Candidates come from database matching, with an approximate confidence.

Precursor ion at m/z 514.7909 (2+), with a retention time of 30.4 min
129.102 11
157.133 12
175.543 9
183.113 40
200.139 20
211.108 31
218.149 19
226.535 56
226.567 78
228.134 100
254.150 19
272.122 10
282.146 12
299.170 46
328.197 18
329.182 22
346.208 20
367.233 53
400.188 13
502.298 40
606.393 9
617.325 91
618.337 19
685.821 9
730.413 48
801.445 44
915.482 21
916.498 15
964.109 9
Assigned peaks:
228.134 b(2)+
617.325 y(6)+
730.413 y(7)+
299.170 b(3)+
801.445 y(8)+
502.298 y(5)+
211.108 b(2)-NH3+
329.182 y(3)-NH3+
915.482 y(9)+
200.139 a(2)+
346.208 y(3)+
218.149 y(2)+
328.197 y(3)-H2O+
282.146 b(3)-NH3+
129.102 y(1)-H2O+
272.122 DGV internal
Suggested sequence: LNAIDGVQAK, 99%
Calculated monoisotopic mass: 1027.5662 Da; Bonds covered: 7 of 9; Protein match: Iron-only hydrogenase system regulator (ENT78_02760, A0A7V4KCB4); Position in protein: 74-83; Precursor neutral mass: 1027.567 Da; Stretches of unproven order: G6-V7, A9-K10

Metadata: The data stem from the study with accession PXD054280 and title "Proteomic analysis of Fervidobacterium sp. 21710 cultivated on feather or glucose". The sample: organism: Fervidobacterium sp; strain: DSM 21710; genome: CP126500. Proteolytic enzyme: trypsin. Run on Orbitrap Exploris 480.